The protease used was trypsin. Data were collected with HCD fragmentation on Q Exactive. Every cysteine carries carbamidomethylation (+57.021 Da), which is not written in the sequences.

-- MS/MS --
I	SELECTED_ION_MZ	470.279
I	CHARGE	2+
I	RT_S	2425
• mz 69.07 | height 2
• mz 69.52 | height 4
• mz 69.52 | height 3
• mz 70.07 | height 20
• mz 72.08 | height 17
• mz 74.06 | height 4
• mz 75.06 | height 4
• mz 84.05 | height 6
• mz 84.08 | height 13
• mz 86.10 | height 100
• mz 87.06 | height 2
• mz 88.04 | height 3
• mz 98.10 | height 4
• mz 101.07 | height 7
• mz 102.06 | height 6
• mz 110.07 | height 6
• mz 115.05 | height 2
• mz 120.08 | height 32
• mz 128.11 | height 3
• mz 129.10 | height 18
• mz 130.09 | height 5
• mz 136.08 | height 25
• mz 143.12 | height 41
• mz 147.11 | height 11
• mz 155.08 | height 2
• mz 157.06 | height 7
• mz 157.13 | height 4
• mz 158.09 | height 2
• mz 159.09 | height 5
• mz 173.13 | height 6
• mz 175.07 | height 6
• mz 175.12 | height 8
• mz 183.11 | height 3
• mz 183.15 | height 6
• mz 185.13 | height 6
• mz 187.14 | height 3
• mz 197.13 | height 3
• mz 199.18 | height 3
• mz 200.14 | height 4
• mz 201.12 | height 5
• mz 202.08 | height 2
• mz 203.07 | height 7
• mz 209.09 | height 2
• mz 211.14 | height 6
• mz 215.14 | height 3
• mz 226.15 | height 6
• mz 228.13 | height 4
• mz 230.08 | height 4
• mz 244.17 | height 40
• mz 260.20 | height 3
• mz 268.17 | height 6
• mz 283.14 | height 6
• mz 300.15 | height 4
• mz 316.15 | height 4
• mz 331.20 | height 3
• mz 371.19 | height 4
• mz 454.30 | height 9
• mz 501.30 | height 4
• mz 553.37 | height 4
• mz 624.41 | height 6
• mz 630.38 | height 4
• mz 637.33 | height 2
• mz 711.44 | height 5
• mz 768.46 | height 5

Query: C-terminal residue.
Lysine (K)

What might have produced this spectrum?
SDIAVPIPK (confident, 99%)

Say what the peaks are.
Imm-L/I = 86.10; y2+ = 244.17; Imm-P = 70.07; y1-H2O+ = 129.10; Imm-V = 72.08; Imm-K-NH3 = 84.08; y1+ = 147.11; y4+ = 454.30; b2+ = 203.07; int. PI-CO = 183.15; int. AVP = 268.17; y2-H2O+ = 226.15; int. IA = 185.13; int. PI = 211.14; a2+ = 175.07; y6+ = 624.41; y1-NH3+ = 130.09; int. IA-CO = 157.13; int. DIA = 300.15; b3+ = 316.15; y5+ = 553.37; Imm-D = 88.04; int. VP = 197.13

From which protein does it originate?
Quinone oxidoreductase (CRYZ, Q08257), residues 26 to 34.

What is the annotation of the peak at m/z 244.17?
For m/z 244.17, the assignment is y2+: the last 2 residues (PK), charge 1+.

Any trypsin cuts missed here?
None were missed.

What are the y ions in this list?
y1, y2, y4, y5 and y6.